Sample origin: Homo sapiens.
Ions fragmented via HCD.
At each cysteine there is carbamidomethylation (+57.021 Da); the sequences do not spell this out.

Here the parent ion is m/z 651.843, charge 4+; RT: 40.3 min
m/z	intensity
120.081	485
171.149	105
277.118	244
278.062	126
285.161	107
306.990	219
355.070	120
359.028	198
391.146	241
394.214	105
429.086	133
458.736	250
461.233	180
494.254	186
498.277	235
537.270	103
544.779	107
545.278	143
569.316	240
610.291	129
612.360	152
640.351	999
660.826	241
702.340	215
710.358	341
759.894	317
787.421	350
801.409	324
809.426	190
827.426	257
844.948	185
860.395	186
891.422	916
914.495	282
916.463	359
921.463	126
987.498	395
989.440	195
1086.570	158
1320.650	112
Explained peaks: 537.270 is y(4), 891.422 is y(7) +PQE, 1320.650 is y(11), 660.826 is y(11)++, 710.358 is y(12)++ +V, 759.894 is y(13)++ +V, 809.426 is y(14)++ +V, 844.948 is y(15)++ +A, 498.277 is b(4), 569.316 is b(5) +A, 285.161 is b(5)++, 640.351 is b(6) +A, 787.421 is b(7) +F, 394.214 is b(7)++, 916.463 is b(8) +E, 458.736 is b(8)++, 987.498 is b(9) +A, 494.254 is b(9)++, 1086.570 is b(10) +V, 277.118 is y(2)-NH3, 827.426 is y(7)-CH4SO, 612.360 is a(6), 120.081 is immonium F
Peptide matches:
  RINNAAFEAVVVTNTIPQEDKM(ox)K 0.99
Explained intensity: 70% | Taxon: Homo sapiens | Residues whose order the peaks leave open: R1-N4, T13-I16, P17-E19, D20-K23